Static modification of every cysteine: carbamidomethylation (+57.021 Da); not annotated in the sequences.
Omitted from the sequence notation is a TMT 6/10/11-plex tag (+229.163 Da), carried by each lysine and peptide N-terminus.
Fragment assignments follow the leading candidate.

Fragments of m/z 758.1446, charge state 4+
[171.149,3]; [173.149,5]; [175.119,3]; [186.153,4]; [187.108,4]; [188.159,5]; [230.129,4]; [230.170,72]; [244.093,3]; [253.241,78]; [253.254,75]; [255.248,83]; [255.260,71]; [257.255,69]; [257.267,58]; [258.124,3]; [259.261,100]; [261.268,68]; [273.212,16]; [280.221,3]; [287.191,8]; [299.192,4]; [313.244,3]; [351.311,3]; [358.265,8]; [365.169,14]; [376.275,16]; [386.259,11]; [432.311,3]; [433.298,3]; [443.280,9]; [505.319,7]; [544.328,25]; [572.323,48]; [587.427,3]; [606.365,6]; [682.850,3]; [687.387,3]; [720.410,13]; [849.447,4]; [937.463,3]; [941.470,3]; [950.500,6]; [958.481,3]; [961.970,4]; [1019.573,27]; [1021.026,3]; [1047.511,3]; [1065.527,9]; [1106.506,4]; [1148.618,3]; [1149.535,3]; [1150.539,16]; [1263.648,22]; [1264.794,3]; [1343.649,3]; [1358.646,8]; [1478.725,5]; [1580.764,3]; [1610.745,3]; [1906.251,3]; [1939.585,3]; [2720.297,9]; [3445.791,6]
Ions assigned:
376.275  y1 +K
505.319  y2 +E
606.365  y3 +T
720.410  y4 +N
849.447  y5 +E
950.500  y6 +T
1065.527  y7 +D
941.470  y12^2
587.427  b1 +K
1019.573  b5
1148.618  b6 +E
1263.648  b7 +D
682.850  b8^2 +T
1478.725  b9 +N
358.265  y1-H2O
1047.511  y7-H2O
230.170  cleaved tag
Best match: KSETDEDTNEKDTENTEK - very likely, 90%
Elemental formula: C114[13C]16H213N27[15N]4O50 | Theoretical neutral mass: 3028.5496 Da | Error: -0.1 ppm | From protein: Protein OS-9 (MGAL_10B063916, A0A8B6FSS6) | Protein positions: 368-385 | Taxon: Mytilus galloprovincialis | Precursor neutral mass: 3028.549 Da

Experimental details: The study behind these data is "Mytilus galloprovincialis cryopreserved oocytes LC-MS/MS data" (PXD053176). The sample was prepared from Mytilus galloprovincialis. Experimental condition: material: oocytes; multiplexed conditions: seawater control, DMSO 1.5 M, ethylene glycol 1.5 M, each cryoprotectant with flash freezing or monitored slow freezing; fraction: 1. The sample was digested using trypsin. Instrument = LTQ Orbitrap Elite.